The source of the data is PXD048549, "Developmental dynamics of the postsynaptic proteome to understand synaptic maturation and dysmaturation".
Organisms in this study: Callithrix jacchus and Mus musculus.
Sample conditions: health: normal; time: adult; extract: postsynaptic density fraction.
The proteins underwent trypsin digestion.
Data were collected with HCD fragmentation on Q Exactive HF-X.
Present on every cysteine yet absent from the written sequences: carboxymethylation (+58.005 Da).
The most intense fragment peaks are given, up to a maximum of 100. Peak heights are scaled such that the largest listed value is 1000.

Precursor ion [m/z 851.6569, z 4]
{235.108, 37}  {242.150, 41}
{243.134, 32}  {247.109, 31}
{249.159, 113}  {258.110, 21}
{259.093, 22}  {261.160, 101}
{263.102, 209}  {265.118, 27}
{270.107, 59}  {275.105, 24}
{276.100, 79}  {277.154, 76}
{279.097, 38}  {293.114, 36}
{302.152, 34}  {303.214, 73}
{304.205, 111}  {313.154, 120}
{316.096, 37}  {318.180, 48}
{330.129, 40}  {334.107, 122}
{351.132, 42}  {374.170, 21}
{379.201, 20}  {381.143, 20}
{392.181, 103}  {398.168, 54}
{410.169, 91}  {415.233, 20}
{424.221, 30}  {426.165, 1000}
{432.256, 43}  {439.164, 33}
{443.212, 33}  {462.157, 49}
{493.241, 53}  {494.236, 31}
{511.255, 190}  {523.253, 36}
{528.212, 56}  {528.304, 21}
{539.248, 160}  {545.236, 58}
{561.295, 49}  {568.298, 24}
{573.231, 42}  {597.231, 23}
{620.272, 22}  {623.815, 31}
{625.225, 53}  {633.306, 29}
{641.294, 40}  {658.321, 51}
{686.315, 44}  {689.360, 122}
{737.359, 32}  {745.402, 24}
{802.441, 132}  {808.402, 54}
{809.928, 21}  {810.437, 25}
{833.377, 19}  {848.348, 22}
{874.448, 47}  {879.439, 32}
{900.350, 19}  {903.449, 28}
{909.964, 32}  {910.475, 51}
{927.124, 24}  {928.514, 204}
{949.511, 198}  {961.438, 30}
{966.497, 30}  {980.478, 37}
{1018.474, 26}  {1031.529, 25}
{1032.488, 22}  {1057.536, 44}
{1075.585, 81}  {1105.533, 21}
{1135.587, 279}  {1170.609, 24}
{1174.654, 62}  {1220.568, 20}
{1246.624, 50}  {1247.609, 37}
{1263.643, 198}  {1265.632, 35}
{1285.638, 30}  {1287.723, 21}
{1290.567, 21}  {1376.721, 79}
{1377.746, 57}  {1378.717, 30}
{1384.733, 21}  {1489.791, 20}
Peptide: DAM[Oxidation]QYASESKDTELAEELLQWFLQEEKR, very high, 99%
Modified residues: oxidation on M3
Precursor mass error: +1.7 ppm
Share of listed intensity explained: 31%
Observed mass: 3402.598 Da
Order not shown by the fragments: D1-M3, S7-E8, S9-E13, K27-R28
Assigned peaks: y(8) (1135.587), y(7) (949.511), y(9) (1263.643), y(6) (802.441), b(3) (334.107), y(5) (689.360), y(10) (1376.721), y(2) (303.214), b(3)-CH4SO (270.107), b(5) (625.225), y(20)(2+) (1246.624), b(4) (462.157), y(4) (561.295), y(13)(2+) (874.448), y(3) (432.256), internal-AEE (330.129), b(3)-H2O (316.096), internal-M[Oxidation]QY (439.164), internal-ELAE (443.212), y(14)(2+) (909.964), y(9)-NH3(2+) (623.815), y(15)(2+) (966.497), y(22)(3+) (903.449), y(12)(2+) M+1 (810.437), y(8)(2+) (568.298), y(11)(2+) (745.402), y(23)(3+) (927.124), a(5) (597.231), y(12)(2+) (809.928), y(8)(3+) (379.201), y(11) (1489.791), y(3)-NH3 (415.233)